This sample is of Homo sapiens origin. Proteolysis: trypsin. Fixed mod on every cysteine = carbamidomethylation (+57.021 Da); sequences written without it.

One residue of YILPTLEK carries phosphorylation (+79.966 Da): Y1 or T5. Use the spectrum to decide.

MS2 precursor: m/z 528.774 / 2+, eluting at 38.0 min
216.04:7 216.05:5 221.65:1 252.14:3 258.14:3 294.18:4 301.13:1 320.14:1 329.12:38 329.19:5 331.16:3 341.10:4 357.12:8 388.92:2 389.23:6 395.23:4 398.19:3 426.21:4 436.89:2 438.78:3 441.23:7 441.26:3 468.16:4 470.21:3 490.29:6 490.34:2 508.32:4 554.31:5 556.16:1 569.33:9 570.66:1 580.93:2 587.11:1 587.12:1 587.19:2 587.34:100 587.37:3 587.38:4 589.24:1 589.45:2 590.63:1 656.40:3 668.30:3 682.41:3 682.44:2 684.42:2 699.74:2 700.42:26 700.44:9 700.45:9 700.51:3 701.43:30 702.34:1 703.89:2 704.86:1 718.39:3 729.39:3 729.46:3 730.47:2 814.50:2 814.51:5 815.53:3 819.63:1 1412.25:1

The modification is located at Y1, i.e. Y(+79.97)ILPTLEK. Fits Y1, not T5: b_2 at 357.12, y_5 at 587.34 and y_6 at 700.42.

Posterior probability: 0.99
Ion assignments: 587.34 is y_5, 329.12 is a_2, 700.42 is y_6, 569.33 is y_5-H2O, 357.12 is b_2, 441.23 is int. PTLE, 216.04 is a_1, 490.29 is y_4, 389.23 is y_3, 258.14 is y_2-H2O, 470.21 is b_3, 668.30 is b_5, 682.41 is y_6-H2O